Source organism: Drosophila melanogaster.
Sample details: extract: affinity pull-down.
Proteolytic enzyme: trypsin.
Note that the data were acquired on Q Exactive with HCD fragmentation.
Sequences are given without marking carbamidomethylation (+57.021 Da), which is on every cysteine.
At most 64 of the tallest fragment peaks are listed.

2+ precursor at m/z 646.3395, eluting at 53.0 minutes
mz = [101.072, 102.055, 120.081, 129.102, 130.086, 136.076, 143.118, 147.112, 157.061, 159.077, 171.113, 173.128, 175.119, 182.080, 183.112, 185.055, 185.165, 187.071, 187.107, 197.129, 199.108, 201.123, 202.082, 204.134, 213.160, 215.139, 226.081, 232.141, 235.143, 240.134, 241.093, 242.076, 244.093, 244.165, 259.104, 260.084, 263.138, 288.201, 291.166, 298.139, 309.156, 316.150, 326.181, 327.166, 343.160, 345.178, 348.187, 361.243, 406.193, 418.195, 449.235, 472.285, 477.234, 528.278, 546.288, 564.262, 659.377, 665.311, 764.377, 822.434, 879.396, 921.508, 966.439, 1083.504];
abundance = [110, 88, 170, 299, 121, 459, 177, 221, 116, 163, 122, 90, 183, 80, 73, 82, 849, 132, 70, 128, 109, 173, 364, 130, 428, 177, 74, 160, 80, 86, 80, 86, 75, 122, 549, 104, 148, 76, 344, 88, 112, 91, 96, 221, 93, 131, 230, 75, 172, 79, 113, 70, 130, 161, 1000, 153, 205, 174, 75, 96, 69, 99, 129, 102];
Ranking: {"LVLSDVTSADSGK": "99%"}
Backbone bonds with an ion: 10 of 12
Observed mass: 1290.664 Da
Order taken from the database: L1-V2, S4-D5
What each peak is:
  129.102 y_1-H2O+
  130.086 y_1-NH3+
  147.112 y_1+
  185.165 a_2+
  187.107 y_2-NH3+
  204.134 y_2+
  213.160 b_2+
  291.166 y_3+
  298.139 internal LSD-H2O
  316.150 internal LSD
  406.193 y_4+
  477.234 y_5+
  564.262 y_6+
  665.311 y_7+
  764.377 y_8+
  966.439 y_10+
Likely co-fragmented peptide: SNGIVYLPTGSGK/2 at m/z 646.85, with b_2+ 202.082, b_3+ 259.104, y_4+ 348.187, y_5+ 449.235, y_6+ 546.288, y_7+ 659.377, y_8+ 822.434, y_9+ 921.508